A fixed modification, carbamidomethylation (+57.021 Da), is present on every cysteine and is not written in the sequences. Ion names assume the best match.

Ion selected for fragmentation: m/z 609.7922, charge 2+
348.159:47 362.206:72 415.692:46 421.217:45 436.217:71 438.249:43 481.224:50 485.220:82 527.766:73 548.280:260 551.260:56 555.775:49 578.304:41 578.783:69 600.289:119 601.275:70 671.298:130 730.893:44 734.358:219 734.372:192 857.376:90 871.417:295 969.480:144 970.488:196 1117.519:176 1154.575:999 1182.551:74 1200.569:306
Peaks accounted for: {"y3": 362.206, "y4": 548.280, "y5": 734.358, "y6": 871.417, "y6²⁺": 436.217, "y7": 970.488, "y8": 1117.519, "b3": 348.159, "b4": 485.220, "b5": 671.298, "b6": 857.376, "b4-CH4SO": 421.217, "prec-NH3²⁺": 601.275}
Peptide matches:
- TM[Oxidation]VHWWSQK, firm, 99%
PTMs: oxidation on M2
Molecular formula: C56H79N15O14S
Mass error: +3.8 ppm
Explained intensity: 43%
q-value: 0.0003
Observed mass: 1217.570 Da
Stretches of unproven order: S7-K9

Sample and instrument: The enzyme used for digestion was trypsin. Source instrument: timsTOF HT.